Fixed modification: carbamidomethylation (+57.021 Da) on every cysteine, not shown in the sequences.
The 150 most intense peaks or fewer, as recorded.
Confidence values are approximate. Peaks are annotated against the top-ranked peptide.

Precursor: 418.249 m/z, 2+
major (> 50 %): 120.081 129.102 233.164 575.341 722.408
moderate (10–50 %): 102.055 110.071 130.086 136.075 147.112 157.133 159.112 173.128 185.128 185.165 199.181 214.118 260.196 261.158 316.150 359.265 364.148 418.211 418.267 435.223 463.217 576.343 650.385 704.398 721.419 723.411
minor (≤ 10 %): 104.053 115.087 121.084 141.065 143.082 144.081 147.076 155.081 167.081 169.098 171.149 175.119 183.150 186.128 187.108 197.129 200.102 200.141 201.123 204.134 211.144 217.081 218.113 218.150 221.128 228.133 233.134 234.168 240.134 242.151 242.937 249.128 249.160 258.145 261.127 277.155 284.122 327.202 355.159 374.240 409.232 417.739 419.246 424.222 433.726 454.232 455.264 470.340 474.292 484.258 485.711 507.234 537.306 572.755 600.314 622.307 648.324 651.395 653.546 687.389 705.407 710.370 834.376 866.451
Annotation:
* 147.112 = y1
* 260.196 = y2
* 359.265 = y3
* 474.292 = y4
* 575.341 = y5
* 722.408 = y6
* 261.158 = b2
* 129.102 = y1-H2O
* 130.086 = y1-NH3
* 704.398 = y6-H2O
* 233.164 = a2
* 217.081 = TD internal
* 316.150 = TDV internal
* 364.148 = FTD internal
* 463.217 = FTDV internal
* 120.081 = imm F
* 121.084 = imm F iso1
* 234.168 = a2 iso1
* 576.343 = y5 iso1
* 705.407 = y6-H2O iso1
* 723.411 = y6 iso1
Match: IFTDVIK, probability 99%
Modifications: none
Formula: C40H66N8O11
Explained intensity: 50%
Backbone bonds with an ion: 6 of 6
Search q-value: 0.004
Protein match: Phosphoglycerate kinase (pgk, A0A412Y6J1)
Position in protein: 326-332
Taxon: Bacteroides intestinalis
Measured neutral mass: 834.483 Da

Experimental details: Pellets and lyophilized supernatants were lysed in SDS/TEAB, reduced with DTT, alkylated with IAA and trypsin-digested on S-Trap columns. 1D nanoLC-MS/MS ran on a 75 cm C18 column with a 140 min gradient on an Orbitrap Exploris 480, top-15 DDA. Cleaved with trypsin. These are HCD spectra acquired on Orbitrap Exploris 480.